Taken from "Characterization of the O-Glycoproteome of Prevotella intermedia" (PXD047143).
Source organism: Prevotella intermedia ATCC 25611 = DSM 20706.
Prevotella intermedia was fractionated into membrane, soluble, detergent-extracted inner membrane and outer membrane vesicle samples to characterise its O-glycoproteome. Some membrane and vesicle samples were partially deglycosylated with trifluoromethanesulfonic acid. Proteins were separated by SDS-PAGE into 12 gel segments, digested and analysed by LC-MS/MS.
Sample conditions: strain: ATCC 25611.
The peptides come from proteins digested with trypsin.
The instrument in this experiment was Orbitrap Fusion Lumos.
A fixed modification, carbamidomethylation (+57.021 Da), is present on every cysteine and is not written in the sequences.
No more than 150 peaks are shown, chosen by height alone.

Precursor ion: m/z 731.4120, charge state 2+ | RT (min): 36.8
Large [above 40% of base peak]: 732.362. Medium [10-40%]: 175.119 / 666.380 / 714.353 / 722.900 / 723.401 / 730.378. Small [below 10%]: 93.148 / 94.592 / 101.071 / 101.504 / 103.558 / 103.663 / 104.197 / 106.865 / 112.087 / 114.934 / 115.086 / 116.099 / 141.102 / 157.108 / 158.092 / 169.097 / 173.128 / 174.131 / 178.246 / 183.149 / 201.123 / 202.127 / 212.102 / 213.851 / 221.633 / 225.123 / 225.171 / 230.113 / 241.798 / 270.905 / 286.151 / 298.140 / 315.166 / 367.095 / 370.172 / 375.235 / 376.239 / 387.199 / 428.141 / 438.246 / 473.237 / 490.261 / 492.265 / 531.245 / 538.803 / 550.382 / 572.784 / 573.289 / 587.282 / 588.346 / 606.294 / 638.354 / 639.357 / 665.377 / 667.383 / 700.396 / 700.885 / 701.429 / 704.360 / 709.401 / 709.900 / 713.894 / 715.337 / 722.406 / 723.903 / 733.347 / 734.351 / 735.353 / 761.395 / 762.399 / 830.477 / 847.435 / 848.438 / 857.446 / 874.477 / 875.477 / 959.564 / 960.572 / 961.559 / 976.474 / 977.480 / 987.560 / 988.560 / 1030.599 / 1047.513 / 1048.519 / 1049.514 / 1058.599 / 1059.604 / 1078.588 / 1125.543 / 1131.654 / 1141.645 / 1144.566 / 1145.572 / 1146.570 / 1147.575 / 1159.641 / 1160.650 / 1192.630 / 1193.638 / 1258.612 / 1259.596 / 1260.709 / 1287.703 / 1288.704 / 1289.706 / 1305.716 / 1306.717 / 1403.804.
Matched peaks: y(1) +R at 175.119, y(5) at 588.346, y(6) +L at 701.429, y(7) +E at 830.477, y(9) +TF at 1078.588, y(10) +N at 1192.630, y(11) +I at 1305.716, b(6) at 761.395, b(7) +L at 874.477, b(8) +L at 987.560, b(9) +A at 1058.599, b(10) +T at 1159.641, b(11) +Q at 1287.703, y(1)-H2O at 157.108, y(1)-NH3 at 158.092, y(2)-NH3 at 286.151, y(3)-NH3 at 387.199, b(7)-NH3 at 857.446, b(10)-H2O at 1141.645, a(8) at 959.564, a(9) at 1030.599, a(10) at 1131.654, prec-H2O++ at 722.406, prec-NH3++ at 722.900, immonium Q at 101.071, immonium R-NH3 at 112.087, prec-NH3++ iso1 at 723.401, prec-NH3++ iso2 at 723.903, b(6) iso1 at 762.399, b(7) iso1 at 875.477, a(8) iso1 at 960.572, b(8) iso1 at 988.560, b(9) iso1 at 1059.604, b(10) iso1 at 1160.650, y(10) iso1 at 1193.638, b(11) iso1 at 1288.704, b(11) iso2 at 1289.706, y(11) iso1 at 1306.717
Suggested sequence: RINTFELLATQR
Reliability: confident, 99%
Alternatives: none in contention
Mods: none; Backbone bonds with an ion: 10 of 11; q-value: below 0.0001; Observed mass: 1460.809 Da; Residues the ladder does not order: T4-F5